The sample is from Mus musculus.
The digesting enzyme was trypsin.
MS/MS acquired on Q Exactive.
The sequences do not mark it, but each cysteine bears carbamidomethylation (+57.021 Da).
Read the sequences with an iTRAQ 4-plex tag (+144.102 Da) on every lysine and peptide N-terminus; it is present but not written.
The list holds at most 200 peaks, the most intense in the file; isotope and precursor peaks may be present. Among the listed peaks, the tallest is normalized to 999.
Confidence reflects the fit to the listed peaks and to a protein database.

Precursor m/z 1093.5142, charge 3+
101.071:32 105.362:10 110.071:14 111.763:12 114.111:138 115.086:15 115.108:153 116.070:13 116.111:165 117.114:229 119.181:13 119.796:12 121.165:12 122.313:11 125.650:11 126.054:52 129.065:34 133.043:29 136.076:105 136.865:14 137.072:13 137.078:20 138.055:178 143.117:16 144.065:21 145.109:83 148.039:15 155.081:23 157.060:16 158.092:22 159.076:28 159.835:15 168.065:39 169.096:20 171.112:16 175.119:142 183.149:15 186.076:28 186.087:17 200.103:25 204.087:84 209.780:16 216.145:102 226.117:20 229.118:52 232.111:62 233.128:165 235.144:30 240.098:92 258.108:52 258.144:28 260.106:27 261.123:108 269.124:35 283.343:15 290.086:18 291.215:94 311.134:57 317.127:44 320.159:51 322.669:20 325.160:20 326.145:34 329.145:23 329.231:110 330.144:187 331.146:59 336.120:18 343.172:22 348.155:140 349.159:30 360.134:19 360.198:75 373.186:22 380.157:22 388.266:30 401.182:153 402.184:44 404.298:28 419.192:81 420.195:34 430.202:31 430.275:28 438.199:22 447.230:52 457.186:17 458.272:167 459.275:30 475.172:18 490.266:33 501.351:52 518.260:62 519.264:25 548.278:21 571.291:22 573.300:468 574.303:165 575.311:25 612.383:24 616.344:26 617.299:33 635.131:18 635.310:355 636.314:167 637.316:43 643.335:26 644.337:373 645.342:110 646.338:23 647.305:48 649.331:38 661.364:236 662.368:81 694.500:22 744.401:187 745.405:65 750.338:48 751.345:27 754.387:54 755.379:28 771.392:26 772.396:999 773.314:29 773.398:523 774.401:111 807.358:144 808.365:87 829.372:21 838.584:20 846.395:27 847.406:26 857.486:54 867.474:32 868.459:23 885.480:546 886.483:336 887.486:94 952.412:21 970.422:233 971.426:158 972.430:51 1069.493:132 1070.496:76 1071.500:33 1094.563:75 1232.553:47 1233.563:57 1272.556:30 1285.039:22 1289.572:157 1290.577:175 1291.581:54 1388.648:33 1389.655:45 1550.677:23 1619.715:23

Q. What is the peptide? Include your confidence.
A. {"ALEDAQIPYSAVEQACVGYVYGDSTSGQR": "99%"}

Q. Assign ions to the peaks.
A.
101.071,imm Q
114.111,reporter
115.108,reporter
116.111,reporter
117.114,reporter
133.043,imm C(cam)
136.076,imm Y
137.078,imm Y 13C
143.117,AV-CO internal
145.109,whole tag
158.092,y1-NH3
159.076,SA internal
171.112,AV internal
175.119,y1
186.087,GQ internal
200.103,AQ internal
216.145,b1
229.118,VE internal
232.111,CV-CO internal
233.128,PY-CO internal
240.098,EQ-H2O internal
258.108,EQ internal
258.144,SAV internal
260.106,CV internal
261.123,PY internal
311.134,EQA-H2O internal
317.127,CVG internal
320.159,VGY internal
329.145,EQA internal
329.231,b2
330.144,PYS-H2O internal
331.146,ACV internal
336.120,YGD internal
343.172,y3-NH3
348.155,PYS internal
349.159,PYS internal 13C
360.134,QAC internal
360.198,y3
419.192,PYSA internal
420.195,PYSA internal 13C
430.202,y4-NH3
430.275,a3
447.230,y4
458.272,b3
459.275,b3 13C
518.260,PYSAV internal
519.264,PYSAV internal 13C
548.278,y5
573.300,b4
574.303,b4 13C
575.311,b4 13C2
616.344,a5
617.299,y6-H2O
635.310,y6
636.314,y6 13C
637.316,y6 13C2
644.337,b5
645.342,b5 13C
647.305,PYSAVE internal
744.401,a6
745.405,a6 13C
750.338,y7
751.345,y7 13C
754.387,b6-H2O
772.396,b6
773.398,b6 13C
774.401,b6 13C2
807.358,y8
808.365,y8 13C
857.486,a7
867.474,b7-H2O
868.459,b7-NH3
885.480,b7
886.483,b7 13C
887.486,b7 13C2
952.412,y9-H2O
970.422,y9
971.426,y9 13C
972.430,y9 13C2
1069.493,y10
1070.496,y10 13C
1071.500,y10 13C2
1232.553,y11
1233.563,y11 13C
1272.556,y12-NH3
1289.572,y12
1290.577,y12 13C
1291.581,y12 13C2
1388.648,y13
1389.655,y13 13C
1619.715,y15

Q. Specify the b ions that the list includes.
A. b1, b2, b3, b4, b5, b6 and b7.

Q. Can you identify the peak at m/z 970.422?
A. Peak at m/z 970.422, assigned y9: the last 9 residues (YGDSTSGQR), charge 1+.

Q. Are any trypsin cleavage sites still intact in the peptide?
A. None.